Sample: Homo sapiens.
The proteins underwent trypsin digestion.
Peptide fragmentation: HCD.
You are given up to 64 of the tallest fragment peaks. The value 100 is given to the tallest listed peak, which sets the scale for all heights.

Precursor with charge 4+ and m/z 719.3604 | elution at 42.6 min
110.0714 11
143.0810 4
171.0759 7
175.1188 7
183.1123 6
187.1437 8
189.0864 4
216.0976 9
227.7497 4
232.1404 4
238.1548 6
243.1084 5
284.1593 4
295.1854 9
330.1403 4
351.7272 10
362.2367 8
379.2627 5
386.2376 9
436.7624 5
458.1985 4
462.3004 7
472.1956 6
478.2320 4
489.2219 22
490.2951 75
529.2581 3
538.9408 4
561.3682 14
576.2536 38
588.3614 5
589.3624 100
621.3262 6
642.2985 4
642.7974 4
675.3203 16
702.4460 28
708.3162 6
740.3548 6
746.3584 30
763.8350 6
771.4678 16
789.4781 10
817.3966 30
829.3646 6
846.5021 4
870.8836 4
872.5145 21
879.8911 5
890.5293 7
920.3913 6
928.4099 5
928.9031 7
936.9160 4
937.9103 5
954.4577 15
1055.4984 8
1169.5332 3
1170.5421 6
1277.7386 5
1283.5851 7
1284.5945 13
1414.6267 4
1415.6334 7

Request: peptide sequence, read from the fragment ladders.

The neutral mass of the precursor (m/z 719.3604, 4+) is 2873.412 Da.

y series (read from the C-terminus; start 19.018, water plus a proton):
y1 175.1188: +156.1010 = R
y2 232.1404: +57.0216 = G
y4 489.2219: +257.0815 = possibly C(+57.02) + P, or E + Q (order not shown)
y5 576.2536: +87.0317 = S
y6 675.3203: +99.0667 = V
y7 746.3584: +71.0381 = A
y8 817.3966: +71.0382 = A
y9 954.4577: +137.0611 = H
y10 1055.4984: +101.0407 = T
y11 1169.5332: +114.0348 = N
y12 1283.5851: +114.0519 = N
y13 1414.6267: +131.0416 = M
The last y ion falls 1459.79 short of MH+, which corresponds to a gap (residues unknown)

From the N-terminus, the b series, with one proton (1.007) as its origin:
b1 362.2367: +361.2294 = G with the terminal +304.21
b2 490.2951: +128.0584 = Q
b3 589.3624: +99.0673 = V
b4 702.4460: +113.0836 = L/I
b5 789.4781: +87.0321 = S
b6 890.5293: +101.0512 = T

The complement of y 1414.6267 lies 570.27 from b 890.5293: a gap (residues unknown)

Reading, N- to C-terminus: [TMTpro]-GQVLST<570.27>MNNTHAAVS<257.0815>GR (unresolved stretches are given as masses). I and L are not distinguished.

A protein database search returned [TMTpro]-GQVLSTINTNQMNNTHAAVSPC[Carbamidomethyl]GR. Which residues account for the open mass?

INTNQ accounts for the 570.27 gap (calc. 570.276).
PC[Carbamidomethyl] accounts for the 257.0815 gap (calc. 257.083).
Its calculated mass is 2873.420 Da, and the precursor gives 2873.412.

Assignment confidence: 99%
Fragment ions: y1 = 175.12, y2 = 232.14, y4 = 489.22, y5 = 576.25, y6 = 675.32, y7 = 746.36, y8 = 817.40, y9 = 954.46, y10 = 1055.50, y11 = 1169.53, y12 = 1283.59, y12++ = 642.30, y13 = 1414.63, b1 = 362.24, b2 = 490.30, b3 = 589.36, b4 = 702.45, b5 = 789.48, b6 = 890.53, y4-NH3 = 472.20, y16-NH3++ = 870.88, b5-H2O = 771.47, b6-H2O = 872.51, a2 = 462.30, a3 = 561.37, AA internal = 143.08, ST-H2O internal = 171.08, ST internal = 189.09, NT internal = 216.10, NQ internal = 243.11, VSP internal = 284.16, NTN internal = 330.14, NTNQ internal = 458.20, imm H = 110.07, y12++ iso1 = 642.80, y13 iso1 = 1415.63